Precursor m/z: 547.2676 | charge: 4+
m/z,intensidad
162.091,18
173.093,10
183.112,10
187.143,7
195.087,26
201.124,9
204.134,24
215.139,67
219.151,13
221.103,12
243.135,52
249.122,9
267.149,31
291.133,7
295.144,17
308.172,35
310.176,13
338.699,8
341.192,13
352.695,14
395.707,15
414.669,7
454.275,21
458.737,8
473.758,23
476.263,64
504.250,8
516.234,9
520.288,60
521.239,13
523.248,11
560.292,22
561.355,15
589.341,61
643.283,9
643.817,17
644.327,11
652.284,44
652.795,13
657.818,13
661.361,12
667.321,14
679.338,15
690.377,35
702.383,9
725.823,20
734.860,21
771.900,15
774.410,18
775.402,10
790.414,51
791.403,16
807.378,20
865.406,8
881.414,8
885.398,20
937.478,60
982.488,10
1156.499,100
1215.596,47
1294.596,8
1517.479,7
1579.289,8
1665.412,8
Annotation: 204.134 y(2) +GK; 341.192 y(3) +H; 504.250 y(4) +Y; 885.398 y(7) +HED; 521.239 y(9)^2+ +GV; 1156.499 y(10) +N[+0.9840]; 652.284 y(11)^2+ +F; 725.823 y(12)^2+ +F; 195.087 b(2) +HG; 308.172 b(3) +I; 476.263 b(5) +PA; 589.341 b(6) +I; 643.283 y(11)-H2O^2+
Plausible peptides:
* HGIPAIFFFN[+0.9840]GVHEDYHGK: 99%
Modified residues: deamidation on N10; Chemical formula: C104H140N26O27; Theoretical neutral mass: 2185.0381 Da; Explained intensity: 32%; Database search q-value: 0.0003; Protein's organism: Flavobacterium johnsoniae; Observed mass: 2185.041 Da; Order not fixed by the main ion series: H1-G2, P4-A5, G11-V12, H13-D15, G18-K19

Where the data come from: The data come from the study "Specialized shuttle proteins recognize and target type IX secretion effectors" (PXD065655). The biological source of the sample is Flavobacterium johnsoniae. Recorded for this sample: strain: CJ1827 (streptomycin-resistant derivative of ATCC 17061); material: cell lysate; medium: Casitone Yeast Extract (CYE); extract: anti-GFP co-immunoprecipitation after DSSO cross-linking. The sample was digested using trypsin. The mass spectrometer used for acquisition was Q Exactive Plus. Note that fragments of known charge are reported as if singly charged.